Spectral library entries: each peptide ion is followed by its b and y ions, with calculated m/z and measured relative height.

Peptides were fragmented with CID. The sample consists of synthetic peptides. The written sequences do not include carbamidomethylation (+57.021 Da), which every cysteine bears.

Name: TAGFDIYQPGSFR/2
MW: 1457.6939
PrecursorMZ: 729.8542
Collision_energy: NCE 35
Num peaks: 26
230.11 11 b3
322.19 27 y2
346.18 2 y6²⁺
377.18 28 b4
409.22 17 y3
466.24 19 y4
484.25 2 y8²⁺
492.21 79 b5
541.77 9 y9²⁺
563.29 999 y5
605.29 185 b6
615.30 23 y10²⁺
643.81 106 y11²⁺
679.33 14 y12²⁺
691.35 322 y6
768.36 118 b7
854.42 604 y7
896.41 401 b8
967.50 142 y8
993.47 7 b9
1050.49 8 b10
1082.53 210 y9
1137.52 24 b11
1229.59 13 y10
1284.59 12 b12
1286.62 41 y11

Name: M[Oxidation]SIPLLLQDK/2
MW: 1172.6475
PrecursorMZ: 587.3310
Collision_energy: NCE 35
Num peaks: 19
235.07 96 b2
262.14 11 y2
348.16 423 b3
365.23 1 y6²⁺
390.20 80 y3
413.76 37 y7²⁺
445.21 3 b4
470.30 46 y8²⁺
503.28 89 y4
558.30 27 b5
616.37 32 y5
671.38 111 b6
729.45 13 y6
784.46 70 b7
826.50 999 y7
912.52 13 b8
939.59 48 y8
1026.62 7 y9
1027.55 10 b9

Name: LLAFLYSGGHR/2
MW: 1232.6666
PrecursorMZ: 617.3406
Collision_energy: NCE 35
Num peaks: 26
175.12 7 y1
227.18 136 b2
257.13 1 y5²⁺
298.21 124 b3
312.18 24 y2
338.66 10 y6²⁺
369.20 40 y3
395.20 39 y7²⁺
426.22 202 y4
445.28 235 b4
468.74 174 y8²⁺
504.26 598 y9²⁺
513.25 477 y5
530.28 129 b10²⁺
558.36 153 b5
560.80 174 y10²⁺
676.32 999 y6
721.43 100 b6
789.40 552 y7
808.46 37 b7
865.48 9 b8
922.50 11 b9
936.47 307 y8
1007.51 376 y9
1059.56 69 b10
1120.59 5 y10

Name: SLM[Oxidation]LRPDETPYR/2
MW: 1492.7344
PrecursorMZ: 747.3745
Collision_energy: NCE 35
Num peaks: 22
338.18 13 y2
348.16 47 b3
435.24 64 y3
439.21 23 y7²⁺
461.24 14 b4
517.26 34 y8²⁺
530.26 16 b9²⁺
536.28 703 y4
573.80 75 y9²⁺
617.34 138 b5
647.32 117 y10²⁺
660.32 44 b11²⁺
665.33 999 y5
780.35 12 y6
829.42 733 b7
877.41 319 y7
958.47 440 b8
1033.51 14 y8
1059.51 137 b9
1156.57 3 b10
1293.63 6 y10
1319.63 87 b11

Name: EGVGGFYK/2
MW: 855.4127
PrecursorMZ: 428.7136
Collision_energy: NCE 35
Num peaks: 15
147.11 254 y1
187.07 27 b2
286.14 34 b3
286.15 34 y5²⁺
310.18 451 y2
335.68 317 y6²⁺
343.16 6 b4
364.19 7 y7²⁺
457.24 267 y3
514.27 999 y4
547.25 6 b6
571.29 971 y5
670.36 45 y6
710.31 17 b7
727.38 5 y7

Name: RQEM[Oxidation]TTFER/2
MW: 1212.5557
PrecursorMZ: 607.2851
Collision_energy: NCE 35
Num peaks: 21
175.12 162 y1
281.13 5 b4²⁺
285.17 133 b2
304.16 46 y2
327.17 12 y5²⁺
382.17 12 b6²⁺
414.21 591 b3
451.23 102 y3
455.71 28 b7²⁺
465.21 44 y7²⁺
529.23 146 y8²⁺
552.28 248 y4
561.24 209 b4
653.33 82 y5
662.29 121 b5
763.34 180 b6
800.36 365 y6
910.41 273 b7
929.40 108 y7
1039.45 999 b8
1057.46 212 y8

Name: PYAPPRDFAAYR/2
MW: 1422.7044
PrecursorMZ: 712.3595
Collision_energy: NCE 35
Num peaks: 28
261.12 140 b2
332.16 109 b3
338.18 25 y2
409.22 18 y3
429.21 26 b4
472.73 4 b8²⁺
480.26 34 y4
498.26 12 y8²⁺
508.25 22 b9²⁺
526.27 14 b5
543.77 27 b10²⁺
546.78 329 y9²⁺
582.30 144 y10²⁺
625.30 10 b11²⁺
627.32 999 y5
663.83 86 y11²⁺
682.37 89 b6
742.35 135 y6
797.39 881 b7
898.45 6 y7
944.46 19 b8
995.51 10 y8
1015.50 65 b9
1086.54 157 b10
1092.56 35 y9
1163.60 18 y10
1249.60 278 b11
1326.66 3 y11

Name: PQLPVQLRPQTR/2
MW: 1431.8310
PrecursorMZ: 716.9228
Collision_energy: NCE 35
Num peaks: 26
226.12 533 b2
276.17 199 y2
339.20 452 b3
404.23 32 y3
436.26 41 b4
499.30 42 y8²⁺
501.28 999 y4
515.31 60 b9²⁺
535.32 308 b5
547.83 655 y9²⁺
579.34 65 b10²⁺
604.37 510 y10²⁺
629.87 75 b11²⁺
657.38 119 y5
663.38 127 b6
668.40 156 y11²⁺
770.46 96 y6
776.47 111 b7
898.52 134 y7
932.57 682 b8
997.59 90 y8
1029.62 29 b9
1094.64 253 y9
1157.68 146 b10
1207.73 33 y10
1258.73 205 b11

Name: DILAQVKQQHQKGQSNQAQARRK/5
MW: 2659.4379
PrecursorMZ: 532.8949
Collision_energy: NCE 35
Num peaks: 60
177.46 1 y4³⁺
220.14 1 y5³⁺
229.12 82 b2
230.16 11 y3²⁺
265.68 1 y4²⁺
286.51 1 y7³⁺
303.21 1 y2
324.52 3 y8³⁺
329.71 1 y5²⁺
342.20 27 b3
353.53 1 y9³⁺
365.23 3 y6²⁺
384.73 2 b7²⁺
396.22 1 y10³⁺
413.24 11 b4
415.23 2 y11³⁺
429.26 5 y7²⁺
430.57 4 b11³⁺
459.32 3 y3
473.27 2 b12³⁺
486.28 7 y8²⁺
492.28 6 b13³⁺
500.61 24 y13³⁺
529.79 1 y9²⁺
534.96 1 b14³⁺
541.30 4 b5
581.32 999 b10²⁺
588.98 14 y15³⁺
593.82 4 y10²⁺
601.99 6 b16³⁺
622.33 19 y11²⁺
631.67 9 y16³⁺
640.37 16 b6
644.67 20 b17³⁺
658.41 4 y5
668.35 9 b18³⁺
674.37 35 y17³⁺
686.38 22 y12²⁺
707.39 30 y18³⁺
709.40 7 b12²⁺
711.04 5 b19³⁺
734.72 3 b20³⁺
737.91 1 b13²⁺
750.08 23 y19³⁺
750.41 23 y13²⁺
768.46 7 b7
773.75 4 y20³⁺
786.75 1 b21³⁺
811.45 1 y21³⁺
818.94 1 y14²⁺
838.78 1 b22³⁺
849.14 1 y22³⁺
857.51 1 y7
896.52 2 b8
966.51 1 b17²⁺
971.55 1 y8
1024.58 1 b9
1161.64 1 b10
1216.67 1 y21²⁺
1273.21 1 y22²⁺

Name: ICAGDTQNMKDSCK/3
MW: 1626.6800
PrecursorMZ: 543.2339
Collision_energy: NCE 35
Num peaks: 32
154.08 1 y2²⁺
197.59 1 y3²⁺
255.10 3 y4²⁺
274.12 116 b2
307.14 5 y2
319.15 2 y5²⁺
345.16 25 b3
384.67 1 y6²⁺
394.18 28 y3
402.18 5 b4
441.69 5 y7²⁺
505.72 84 y8²⁺
509.20 12 y4
517.21 30 b5
556.25 52 y9²⁺
560.25 5 b10²⁺
613.76 11 y10²⁺
617.76 15 b11²⁺
618.26 17 b6
637.30 7 y5
642.27 185 y11²⁺
677.79 999 y12²⁺
741.29 8 b13²⁺
746.31 8 b7
757.81 269 y13²⁺
768.34 2 y6
860.36 4 b8
882.38 3 y7
991.40 1 b9
1010.44 1 y8
1111.49 1 y9
1226.51 1 y10

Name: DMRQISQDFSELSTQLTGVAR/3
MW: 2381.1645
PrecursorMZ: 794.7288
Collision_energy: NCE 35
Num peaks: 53
246.16 113 y2
247.07 14 b2
266.12 2 b4²⁺
308.69 2 y6²⁺
345.22 52 y3
366.18 2 b6²⁺
402.25 399 y4
403.18 95 b3
423.25 16 y8²⁺
430.21 9 b7²⁺
487.72 12 b8²⁺
503.29 350 y5
523.30 18 y10²⁺
531.23 15 b4
561.26 51 b9²⁺
616.38 263 y6
631.34 15 y12²⁺
644.32 71 b5
669.29 198 b11²⁺
704.88 119 y13²⁺
725.84 265 b12²⁺
731.35 44 b6
744.44 171 y7
762.39 68 y14²⁺
769.35 199 b13²⁺
819.88 42 b14²⁺
826.42 22 y15²⁺
845.48 168 y8
859.41 52 b7
869.93 36 y16²⁺
883.90 320 b15²⁺
926.48 65 y17²⁺
932.52 292 y9
940.45 494 b16²⁺
974.44 57 b8
990.51 17 y18²⁺
990.97 933 b17²⁺
1019.48 172 b18²⁺
1045.60 57 y10
1069.02 999 b19²⁺
1104.53 284 b20²⁺
1121.50 45 b9
1174.64 14 y11
1208.54 18 b10
1261.67 13 y12
1337.58 46 b11
1408.74 2 y13
1450.66 34 b12
1537.70 10 b13
1638.74 4 b14
1651.83 1 y15
1766.80 1 b15
1879.89 1 b16

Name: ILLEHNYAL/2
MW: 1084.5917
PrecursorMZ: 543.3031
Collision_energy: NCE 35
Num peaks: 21
203.14 117 y2
227.18 185 b2
309.16 1 y5²⁺
340.26 22 b3
360.71 1 b6²⁺
366.20 15 y3
373.68 6 y6²⁺
430.22 43 y7²⁺
442.24 165 b7²⁺
469.30 251 b4
477.76 999 b8²⁺
480.25 13 y4
486.76 41 y8²⁺
606.36 29 b5
617.30 39 y5
720.40 39 b6
746.35 96 y6
859.43 565 y7
883.47 349 b7
954.50 712 b8
972.51 52 y8

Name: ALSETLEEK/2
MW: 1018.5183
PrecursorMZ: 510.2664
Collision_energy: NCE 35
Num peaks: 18
147.11 2 y1
185.13 190 b2
272.16 33 b3
276.16 41 y2
310.17 1 y5²⁺
401.20 25 b4
405.20 77 y3
418.21 70 y7²⁺
474.75 17 y8²⁺
502.25 493 b5
518.28 46 y4
615.33 42 b6
619.33 101 y5
744.38 27 b7
748.37 83 y6
835.40 999 y7
873.42 21 b8
948.49 4 y8